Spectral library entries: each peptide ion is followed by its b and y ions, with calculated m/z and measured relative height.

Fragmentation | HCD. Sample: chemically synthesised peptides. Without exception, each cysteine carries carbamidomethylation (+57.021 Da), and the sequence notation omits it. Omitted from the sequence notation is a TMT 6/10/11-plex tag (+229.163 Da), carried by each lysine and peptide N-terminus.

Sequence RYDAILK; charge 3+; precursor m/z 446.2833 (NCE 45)
193.639  19 = b1^2
275.171  2 = b2^2
332.684  100 = b3^2
368.203  9 = b4^2
376.276  35 = y1
386.271  7 = b1
424.745  3 = b5^2
489.360  29 = y2
549.335  3 = b2
602.444  3 = y3
664.362  27 = b3
673.481  3 = y4
735.399  11 = b4
848.483  3 = b5

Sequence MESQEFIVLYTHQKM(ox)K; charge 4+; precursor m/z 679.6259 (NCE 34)
376.276  17 = y1
382.567  12 = y5^3
416.250  10 = y6^3
440.788  7 = y3^2
470.604  17 = y7^3
490.253  15 = b2
504.817  20 = y4^2
508.299  17 = y8^3
523.311  5 = y2
573.347  37 = y5^2
577.285  12 = b3
579.016  7 = y10^3
623.871  59 = y6^2
628.039  5 = y11^3
705.402  83 = y7^2
731.731  2 = b14^3
761.944  76 = y8^2
811.479  66 = y9^2
834.386  100 = b5
854.434  7 = b12^2
868.021  22 = y10^2
941.555  10 = y11^2
981.455  71 = b6
1094.539  32 = b7
1193.607  12 = b8
1306.691  5 = b9

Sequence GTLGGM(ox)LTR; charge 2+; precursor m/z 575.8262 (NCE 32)
175.119  100 = y1
287.192  8 = b1
388.239  20 = b2
389.251  11 = y3
501.323  19 = b3
558.345  11 = b4
615.366  42 = b5
650.329  11 = y6
762.402  52 = b6
763.413  19 = y7
875.486  17 = b7
976.534  28 = b8

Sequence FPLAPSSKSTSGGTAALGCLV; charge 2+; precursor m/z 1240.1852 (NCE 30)
231.170  4 = y2
377.239  100 = b1
391.201  4 = y3
448.222  2 = y4
474.291  4 = b2
561.307  6 = y5
587.375  27 = b3
632.344  5 = y6
658.413  75 = b4
703.381  2 = y7
737.937  4 = b10^2
781.453  5 = b11^2
809.964  4 = b12^2
838.475  5 = b13^2
842.497  3 = b6
888.998  15 = b14^2
911.483  8 = y17^2
918.471  1 = y10
924.517  31 = b15^2
929.529  2 = b7
947.001  3 = y18^2
960.036  71 = b16^2
1005.503  2 = y11
1016.578  78 = b17^2
1045.088  28 = b18^2
1052.069  30 = y20^2
1125.104  52 = b19^2
1181.646  44 = b20^2
1193.583  2 = y13
1286.787  4 = b8
1373.819  1 = b9
1474.867  2 = b10
1561.899  2 = b11
1675.942  1 = b13
1776.990  1 = b14
1821.958  11 = y17
1848.027  1 = b15
1892.995  2 = y18

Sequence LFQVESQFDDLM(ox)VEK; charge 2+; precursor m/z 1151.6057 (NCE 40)
343.254  78 = b1
376.276  52 = y1
490.323  63 = b2
505.318  38 = y2
604.387  26 = y3
618.381  100 = b3
717.450  40 = b4
751.422  2 = y4
846.492  43 = b5
864.506  3 = y5
933.524  16 = b6
1061.583  14 = b7
1208.651  6 = b8
1323.678  8 = b9
1438.705  17 = b10
1551.789  3 = b11

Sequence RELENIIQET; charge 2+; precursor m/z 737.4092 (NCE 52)
120.066  39 = y1
386.271  33 = b1
436.245  68 = b5^2
492.787  1 = b6^2
515.314  24 = b2
603.335  1 = y5
628.398  21 = b3
717.378  3 = y6
757.441  63 = b4
871.484  100 = b5
984.568  3 = b6

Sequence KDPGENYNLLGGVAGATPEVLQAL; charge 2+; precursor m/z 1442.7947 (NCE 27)
132.102  3 = y1
331.198  7 = y3
444.282  3 = y4
587.428  13 = b1
702.455  100 = b2
769.445  81 = y7
870.493  19 = y8
908.504  14 = b13^2
944.022  9 = b14^2
972.533  11 = b15^2
985.572  8 = b5
998.552  12 = y10
1008.052  18 = b16^2
1058.576  51 = b17^2
1069.589  15 = y11
1099.615  4 = b6
1171.623  26 = b19^2
1221.157  38 = b20^2
1225.679  5 = y13
1262.678  7 = b7
1277.699  28 = b21^2
1282.700  9 = y14
1341.729  29 = b22^2
1376.721  6 = b8
1377.247  23 = b23^2
1395.784  4 = y15
1489.805  8 = b9
1602.889  14 = b10